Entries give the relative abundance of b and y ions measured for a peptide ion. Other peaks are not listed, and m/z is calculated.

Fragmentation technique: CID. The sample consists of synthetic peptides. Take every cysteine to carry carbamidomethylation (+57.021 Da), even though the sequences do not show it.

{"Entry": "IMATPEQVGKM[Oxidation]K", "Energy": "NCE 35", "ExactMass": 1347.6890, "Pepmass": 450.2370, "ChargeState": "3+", "ms2": {"147.113": [1, "y1"], "240.136": [1, "y4++"], "245.132": [7, "b2"], "289.670": [1, "y5++"], "294.148": [1, "y2"], "316.169": [1, "b3"], "353.699": [1, "y6++"], "417.217": [1, "b4"], "418.221": [1, "y7++"], "422.243": [1, "y3"], "466.747": [5, "y8++"], "479.265": [1, "y4"], "514.269": [1, "b5"], "517.271": [4, "y9++"], "528.281": [1, "b10++"], "552.790": [100, "y10++"], "578.333": [1, "y5"], "601.799": [2, "b11++"], "618.310": [16, "y11++"], "643.312": [1, "b6"], "706.392": [1, "y6"], "771.371": [1, "b7"], "835.434": [1, "y7"], "870.439": [1, "b8"], "932.487": [1, "y8"], "1033.535": [1, "y9"], "1055.555": [1, "b10"]}}

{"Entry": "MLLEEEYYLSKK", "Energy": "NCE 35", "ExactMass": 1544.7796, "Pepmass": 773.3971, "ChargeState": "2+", "ms2": {"245.132": [11, "b2"], "275.208": [2, "y2"], "358.216": [10, "b3"], "362.240": [12, "y3"], "401.229": [1, "y6++"], "475.324": [11, "y4"], "487.258": [5, "b4"], "530.271": [5, "y8++"], "594.793": [9, "y9++"], "616.301": [3, "b5"], "638.387": [18, "y5"], "651.335": [100, "y10++"], "700.344": [2, "b11++"], "707.877": [30, "y11++"], "745.344": [5, "b6"], "801.451": [28, "y6"], "908.407": [5, "b7"], "930.493": [34, "y7"], "1059.536": [55, "y8"], "1071.470": [8, "b8"], "1184.554": [6, "b9"], "1188.578": [52, "y9"], "1271.586": [3, "b10"], "1301.662": [44, "y10"], "1399.681": [1, "b11"], "1414.746": [3, "y11"]}}

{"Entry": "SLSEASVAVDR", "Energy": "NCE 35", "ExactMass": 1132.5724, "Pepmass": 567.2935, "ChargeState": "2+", "ms2": {"175.119": [3, "y1"], "201.123": [16, "b2"], "280.164": [1, "y5++"], "288.155": [11, "b3"], "290.146": [14, "y2"], "323.680": [1, "y6++"], "359.198": [1, "y7++"], "389.214": [16, "y3"], "417.198": [17, "b4"], "423.719": [1, "y8++"], "460.251": [43, "y4"], "467.235": [23, "y9++"], "488.235": [15, "b5"], "523.777": [7, "y10++"], "559.320": [30, "y5"], "575.267": [2, "b6"], "646.352": [55, "y6"], "674.336": [12, "b7"], "717.389": [100, "y7"], "745.373": [5, "b8"], "844.441": [6, "b9"], "846.432": [15, "y8"], "933.464": [68, "y9"], "959.468": [4, "b10"], "1046.548": [1, "y10"]}}

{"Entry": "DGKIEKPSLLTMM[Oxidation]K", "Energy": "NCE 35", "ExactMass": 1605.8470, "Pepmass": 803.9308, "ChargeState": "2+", "ms2": {"294.148": [5, "y2"], "301.151": [7, "b3"], "414.235": [24, "b4"], "420.222": [1, "y7++"], "425.189": [4, "y3"], "428.232": [3, "b8++"], "526.236": [16, "y4"], "532.796": [4, "y9++"], "541.316": [1, "b10++"], "543.277": [31, "b5"], "591.840": [1, "b11++"], "597.317": [1, "y10++"], "639.320": [7, "y5"], "653.859": [7, "y11++"], "657.360": [3, "b12++"], "671.372": [26, "b6"], "717.907": [10, "y12++"], "730.878": [6, "b13++"], "746.417": [100, "y13++"], "752.404": [4, "y6"], "768.425": [6, "b7"], "839.437": [2, "y7"], "855.457": [2, "b8"], "936.489": [73, "y8"], "968.541": [7, "b9"], "1064.584": [24, "y9"], "1081.625": [16, "b10"], "1182.673": [8, "b11"], "1193.627": [28, "y10"], "1306.711": [14, "y11"], "1313.713": [10, "b12"], "1434.806": [1, "y12"], "1460.749": [1, "b13"]}}